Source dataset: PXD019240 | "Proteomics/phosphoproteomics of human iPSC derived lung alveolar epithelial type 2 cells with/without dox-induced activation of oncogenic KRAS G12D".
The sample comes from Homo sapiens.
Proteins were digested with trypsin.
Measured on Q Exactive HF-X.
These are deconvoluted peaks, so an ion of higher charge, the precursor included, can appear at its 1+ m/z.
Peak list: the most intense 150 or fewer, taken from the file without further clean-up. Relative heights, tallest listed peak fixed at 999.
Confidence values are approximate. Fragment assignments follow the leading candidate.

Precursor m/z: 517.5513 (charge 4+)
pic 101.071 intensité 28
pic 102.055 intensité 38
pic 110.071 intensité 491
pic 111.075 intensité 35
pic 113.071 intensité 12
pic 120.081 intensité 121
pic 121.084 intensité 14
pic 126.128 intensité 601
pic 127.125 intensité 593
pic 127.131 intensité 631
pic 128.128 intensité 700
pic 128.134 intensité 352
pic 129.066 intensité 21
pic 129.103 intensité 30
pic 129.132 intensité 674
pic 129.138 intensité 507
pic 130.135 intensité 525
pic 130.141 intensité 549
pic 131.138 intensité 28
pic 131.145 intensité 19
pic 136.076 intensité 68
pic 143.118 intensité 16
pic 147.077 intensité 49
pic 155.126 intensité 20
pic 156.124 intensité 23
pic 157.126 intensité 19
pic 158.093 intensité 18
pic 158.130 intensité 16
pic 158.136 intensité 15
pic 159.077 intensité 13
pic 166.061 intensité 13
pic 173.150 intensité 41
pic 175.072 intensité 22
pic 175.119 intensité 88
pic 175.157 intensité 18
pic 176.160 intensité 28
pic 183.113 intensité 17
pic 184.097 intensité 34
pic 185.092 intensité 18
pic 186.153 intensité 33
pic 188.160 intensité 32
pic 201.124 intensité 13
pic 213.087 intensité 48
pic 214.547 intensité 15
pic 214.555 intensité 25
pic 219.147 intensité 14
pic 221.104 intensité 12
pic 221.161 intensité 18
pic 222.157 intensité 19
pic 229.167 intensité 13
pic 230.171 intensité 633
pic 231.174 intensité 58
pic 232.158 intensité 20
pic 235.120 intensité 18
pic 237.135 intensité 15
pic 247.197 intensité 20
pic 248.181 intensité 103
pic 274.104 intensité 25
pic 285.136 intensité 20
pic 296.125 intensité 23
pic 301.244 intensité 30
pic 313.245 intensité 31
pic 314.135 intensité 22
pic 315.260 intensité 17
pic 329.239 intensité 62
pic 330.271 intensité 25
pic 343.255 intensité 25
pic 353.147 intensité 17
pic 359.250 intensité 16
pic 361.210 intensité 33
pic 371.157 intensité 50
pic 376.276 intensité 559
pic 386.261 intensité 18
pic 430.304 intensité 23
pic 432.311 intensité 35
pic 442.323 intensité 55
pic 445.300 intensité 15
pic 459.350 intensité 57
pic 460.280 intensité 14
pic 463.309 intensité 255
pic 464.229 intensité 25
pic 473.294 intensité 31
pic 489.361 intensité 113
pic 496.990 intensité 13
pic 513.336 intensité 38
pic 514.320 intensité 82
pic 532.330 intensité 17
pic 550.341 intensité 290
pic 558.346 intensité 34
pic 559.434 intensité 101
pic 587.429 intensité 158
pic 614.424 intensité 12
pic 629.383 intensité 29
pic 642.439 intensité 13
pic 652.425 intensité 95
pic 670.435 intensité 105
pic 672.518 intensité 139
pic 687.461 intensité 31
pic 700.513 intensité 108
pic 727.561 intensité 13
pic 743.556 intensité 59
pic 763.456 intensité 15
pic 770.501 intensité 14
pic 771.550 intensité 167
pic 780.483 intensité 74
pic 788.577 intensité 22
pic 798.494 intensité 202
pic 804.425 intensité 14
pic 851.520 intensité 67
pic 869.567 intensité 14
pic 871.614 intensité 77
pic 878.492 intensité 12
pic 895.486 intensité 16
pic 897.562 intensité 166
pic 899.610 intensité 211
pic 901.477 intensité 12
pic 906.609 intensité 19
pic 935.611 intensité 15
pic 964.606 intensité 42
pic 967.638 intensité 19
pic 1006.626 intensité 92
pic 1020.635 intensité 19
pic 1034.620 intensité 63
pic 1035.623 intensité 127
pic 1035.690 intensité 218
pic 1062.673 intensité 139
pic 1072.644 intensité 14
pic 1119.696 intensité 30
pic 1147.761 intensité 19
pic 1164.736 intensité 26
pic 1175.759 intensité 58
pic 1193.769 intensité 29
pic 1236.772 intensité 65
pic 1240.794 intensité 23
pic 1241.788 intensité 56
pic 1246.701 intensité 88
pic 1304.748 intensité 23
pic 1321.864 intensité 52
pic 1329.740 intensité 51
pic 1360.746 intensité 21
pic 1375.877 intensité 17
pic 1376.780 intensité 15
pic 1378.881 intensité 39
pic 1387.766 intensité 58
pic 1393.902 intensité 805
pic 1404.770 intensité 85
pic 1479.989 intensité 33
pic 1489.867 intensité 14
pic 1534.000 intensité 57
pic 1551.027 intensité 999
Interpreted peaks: 376.276 y1 +K[TMT6plex] | 463.309 y2 +S | 232.158 y2^2 | 550.341 y3 +S | 329.239 b1 +[TMT6plex]-V | 442.323 b2 +L | 670.435 b3 +K[Succinyl] | 798.494 b4 +Q | 897.562 b5 +V | 1034.620 b6 +H | 1246.701 b8 +PD | 1404.770 b10 +TG | 359.250 y1-NH3 | 445.300 y2-H2O | 532.330 y3-H2O | 652.425 b3-H2O | 780.483 b4-H2O | 1329.740 b9-H2O | 301.244 a1 | 642.439 a3 | 770.501 a4 | 869.567 a5 | 1006.626 a6 | 1376.780 a10 | 274.104 int(DTG) | 296.125 int(PDT-H2O) | 314.135 int(PDT) | 371.157 int(PDTG) | 101.071 imm(Q) | 110.071 imm(H) | 230.171 cleaved tag | 126.128 tag reporter | 127.125 tag reporter | 127.131 tag reporter | 128.128 tag reporter | 128.134 tag reporter | 129.132 tag reporter | 129.138 tag reporter | 130.135 tag reporter | 130.141 tag reporter | 131.138 tag reporter | 131.145 tag reporter | 111.075 imm(H)+i | 231.174 cleaved tag+i
Best candidate: [TMT6plex]-VLK[Succinyl]QVHPDTGISSK[TMT6plex]
Confidence in the match: probable, 90%
Also possible: none close
Mods: a TMT 6/10/11-plex tag on the N-terminus, succinylation on K3 and a TMT 6/10/11-plex tag on K14 | Error: -0.8 ppm | Explained intensity: 59% | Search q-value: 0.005 | Observed mass: 2066.176 Da